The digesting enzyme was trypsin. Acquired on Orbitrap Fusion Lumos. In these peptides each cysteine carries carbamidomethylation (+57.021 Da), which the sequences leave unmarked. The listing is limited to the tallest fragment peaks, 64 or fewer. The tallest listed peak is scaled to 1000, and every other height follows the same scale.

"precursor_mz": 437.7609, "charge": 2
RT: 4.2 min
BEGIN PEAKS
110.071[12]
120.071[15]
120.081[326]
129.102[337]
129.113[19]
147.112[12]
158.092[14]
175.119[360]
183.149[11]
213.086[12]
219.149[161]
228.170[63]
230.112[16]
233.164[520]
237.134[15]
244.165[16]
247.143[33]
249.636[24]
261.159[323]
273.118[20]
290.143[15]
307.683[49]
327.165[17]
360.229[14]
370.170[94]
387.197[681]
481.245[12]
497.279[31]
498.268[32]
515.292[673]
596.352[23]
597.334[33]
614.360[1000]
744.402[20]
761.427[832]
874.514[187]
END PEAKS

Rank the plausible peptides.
{"IFVKPDR": 0.99}

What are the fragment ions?
614.360	y5
761.427	y6
387.197	y3
515.292	y4
233.164	a2
175.119	y1
120.081	immonium F
261.159	b2
874.514	prec
219.149	internal-FV-CO
370.170	y3-NH3
228.170	internal-VK
307.683	y5++
247.143	internal-FV
597.334	y5-NH3
498.268	y4-NH3
497.279	y4-H2O
249.636	y4-NH3++
596.352	y5-H2O
744.402	y6-NH3
273.118	y2-NH3
129.113	immonium R
290.143	y2
360.229	b3
158.092	y1-NH3
213.086	internal-PD

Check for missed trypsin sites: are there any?
Missed cleavages: none.

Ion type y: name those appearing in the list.
y1, y2, y3, y4, y5 and y6.